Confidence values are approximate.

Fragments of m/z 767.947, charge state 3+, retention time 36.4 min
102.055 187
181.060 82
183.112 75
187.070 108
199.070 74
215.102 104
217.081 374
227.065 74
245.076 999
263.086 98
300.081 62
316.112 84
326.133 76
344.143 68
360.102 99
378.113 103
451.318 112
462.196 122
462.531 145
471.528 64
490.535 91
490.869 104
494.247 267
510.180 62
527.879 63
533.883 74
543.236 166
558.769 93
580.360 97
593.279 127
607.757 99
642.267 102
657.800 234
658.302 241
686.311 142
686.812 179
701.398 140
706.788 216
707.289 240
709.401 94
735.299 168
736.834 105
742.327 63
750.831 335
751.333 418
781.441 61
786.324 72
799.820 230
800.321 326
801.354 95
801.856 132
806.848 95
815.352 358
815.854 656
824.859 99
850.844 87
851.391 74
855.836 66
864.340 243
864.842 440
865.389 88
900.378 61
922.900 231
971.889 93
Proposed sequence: [TMTpro]-RGGGS[Phospho]GGGDES[Phospho]EGEEVDED
Estimated confidence: highly likely
Formula: C76[13C]7H131N23[15N]2O47P2 | Theoretical neutral mass: 2300.8280 Da | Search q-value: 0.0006 | Order not shown by the fragments: R1-D9, S11-V16, E18-D19
Peak assignments:
  263.09 y2
  378.11 y3
  543.24 b9++
  607.76 b10++
  245.08 y2-H2O
  360.10 y3-H2O
  701.40 b5-H3PO4
  494.25 b9-H3PO4++
  558.77 b10-H3PO4++
  642.27 b11-H3PO4++
  706.79 b12-H3PO4++
  799.82 b14-H3PO4++
  864.34 b15-H3PO4++
  735.30 prec-H3PO4+++
  316.11 internal EGE
  326.13 internal EVD-H2O
  344.14 internal EVD
  102.06 imm(E)
  707.29 b12-H3PO4++ iso1
  800.32 b14-H3PO4++ iso1
  864.84 b15-H3PO4++ iso1

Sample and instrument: Recorded for this sample: fraction: 1. Digestion was done with trypsin. Fragmentation = HCD.